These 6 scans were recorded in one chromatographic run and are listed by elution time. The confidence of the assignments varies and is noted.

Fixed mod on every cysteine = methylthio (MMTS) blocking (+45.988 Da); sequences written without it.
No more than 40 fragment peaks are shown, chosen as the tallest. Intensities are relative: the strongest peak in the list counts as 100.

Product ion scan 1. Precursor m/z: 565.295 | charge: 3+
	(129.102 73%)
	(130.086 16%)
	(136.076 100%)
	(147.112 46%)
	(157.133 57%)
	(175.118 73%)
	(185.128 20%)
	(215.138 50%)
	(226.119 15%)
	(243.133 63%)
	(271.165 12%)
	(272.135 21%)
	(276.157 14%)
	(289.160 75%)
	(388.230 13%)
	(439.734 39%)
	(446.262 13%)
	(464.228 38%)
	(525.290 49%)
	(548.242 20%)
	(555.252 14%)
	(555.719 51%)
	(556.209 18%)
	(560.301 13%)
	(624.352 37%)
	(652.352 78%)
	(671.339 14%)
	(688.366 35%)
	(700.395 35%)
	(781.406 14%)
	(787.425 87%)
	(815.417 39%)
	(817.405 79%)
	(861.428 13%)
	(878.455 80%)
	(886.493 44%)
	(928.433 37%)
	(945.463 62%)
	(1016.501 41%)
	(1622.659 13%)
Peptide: not identified
Measured neutral mass: 1692.863 Da

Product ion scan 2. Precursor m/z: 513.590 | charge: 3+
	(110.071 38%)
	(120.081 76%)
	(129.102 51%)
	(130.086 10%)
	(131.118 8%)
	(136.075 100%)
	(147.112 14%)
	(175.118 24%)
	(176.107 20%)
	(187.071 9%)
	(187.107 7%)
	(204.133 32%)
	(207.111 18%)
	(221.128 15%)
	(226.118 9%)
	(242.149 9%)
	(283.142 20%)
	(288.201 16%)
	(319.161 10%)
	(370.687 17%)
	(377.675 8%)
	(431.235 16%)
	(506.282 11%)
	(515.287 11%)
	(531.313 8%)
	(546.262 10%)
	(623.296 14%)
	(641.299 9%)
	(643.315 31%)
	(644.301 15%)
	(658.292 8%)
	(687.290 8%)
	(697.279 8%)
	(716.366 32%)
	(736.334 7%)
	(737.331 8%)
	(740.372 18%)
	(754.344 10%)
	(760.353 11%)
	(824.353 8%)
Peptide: unknown
Measured neutral mass: 1537.748 Da

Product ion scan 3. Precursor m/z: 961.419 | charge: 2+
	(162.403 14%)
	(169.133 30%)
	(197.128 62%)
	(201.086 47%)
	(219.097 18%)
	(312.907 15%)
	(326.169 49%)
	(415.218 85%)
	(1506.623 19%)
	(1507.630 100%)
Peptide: AEDVGVYYCQQLVEYP
Certainty: 0.35
Measured neutral mass: 1920.823 Da
Identified fragments: 1507.630: y12 | 201.086: b2

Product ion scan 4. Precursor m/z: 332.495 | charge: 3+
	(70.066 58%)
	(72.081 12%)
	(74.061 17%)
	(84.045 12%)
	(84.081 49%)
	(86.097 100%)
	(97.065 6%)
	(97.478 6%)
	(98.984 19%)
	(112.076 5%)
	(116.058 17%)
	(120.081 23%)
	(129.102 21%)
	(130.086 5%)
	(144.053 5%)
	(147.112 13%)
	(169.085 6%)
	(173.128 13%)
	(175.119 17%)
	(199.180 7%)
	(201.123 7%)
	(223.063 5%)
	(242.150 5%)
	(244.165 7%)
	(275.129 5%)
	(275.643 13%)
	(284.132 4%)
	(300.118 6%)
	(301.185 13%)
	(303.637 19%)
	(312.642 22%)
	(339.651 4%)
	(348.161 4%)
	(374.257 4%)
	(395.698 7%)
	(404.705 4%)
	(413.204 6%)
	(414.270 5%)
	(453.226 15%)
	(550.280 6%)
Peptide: no reliable match
Measured neutral mass: 994.463 Da

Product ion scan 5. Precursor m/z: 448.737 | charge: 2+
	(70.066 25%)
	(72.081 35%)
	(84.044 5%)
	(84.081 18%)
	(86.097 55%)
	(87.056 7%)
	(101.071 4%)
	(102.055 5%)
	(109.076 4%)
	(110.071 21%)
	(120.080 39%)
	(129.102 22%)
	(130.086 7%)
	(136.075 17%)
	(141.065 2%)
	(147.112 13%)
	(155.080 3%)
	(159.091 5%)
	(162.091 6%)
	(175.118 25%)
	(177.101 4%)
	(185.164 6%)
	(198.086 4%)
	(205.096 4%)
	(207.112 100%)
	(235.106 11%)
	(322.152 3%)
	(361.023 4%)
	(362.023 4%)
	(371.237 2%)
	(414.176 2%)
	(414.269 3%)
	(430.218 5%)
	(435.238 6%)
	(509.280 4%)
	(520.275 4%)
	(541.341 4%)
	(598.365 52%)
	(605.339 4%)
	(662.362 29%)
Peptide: no peptide assigned
Measured neutral mass: 895.459 Da

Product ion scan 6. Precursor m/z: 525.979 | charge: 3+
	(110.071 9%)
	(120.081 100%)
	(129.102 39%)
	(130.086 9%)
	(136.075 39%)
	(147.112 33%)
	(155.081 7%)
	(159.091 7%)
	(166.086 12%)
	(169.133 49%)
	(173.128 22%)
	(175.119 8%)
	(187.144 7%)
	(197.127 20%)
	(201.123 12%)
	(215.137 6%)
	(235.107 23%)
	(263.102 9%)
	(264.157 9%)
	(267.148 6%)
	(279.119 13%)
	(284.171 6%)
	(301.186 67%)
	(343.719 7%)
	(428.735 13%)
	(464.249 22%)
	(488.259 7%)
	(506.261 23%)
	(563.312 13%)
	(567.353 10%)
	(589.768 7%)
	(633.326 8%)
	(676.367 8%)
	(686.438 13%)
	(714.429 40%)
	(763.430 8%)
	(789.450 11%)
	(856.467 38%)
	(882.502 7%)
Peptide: SLRPLFVSIVYPGK
Certainty: 0.99
Chemical formula: C76H122N18O18; Bonds covered: 8 of 13; Measured neutral mass: 1574.915 Da; Residues whose order the peaks leave open: S1-L2, R3-L5, S8-I9, P12-G13
Identified fragments: 120.081: imm. F | 301.186: y3 | 714.429: b6 | 129.102: y1-H2O | 136.075: imm. Y | 147.112: y1 | 173.128: a2 | 464.249: y4 | 563.312: y5 | 201.123: b2 | 567.353: b5 | 130.086: y1-NH3 | 763.430: y7 | 155.081: internal PG

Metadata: The origin of the sample is Saccharomyces cerevisiae. The peptides result from digestion with trypsin. Instrument used: Q Exactive.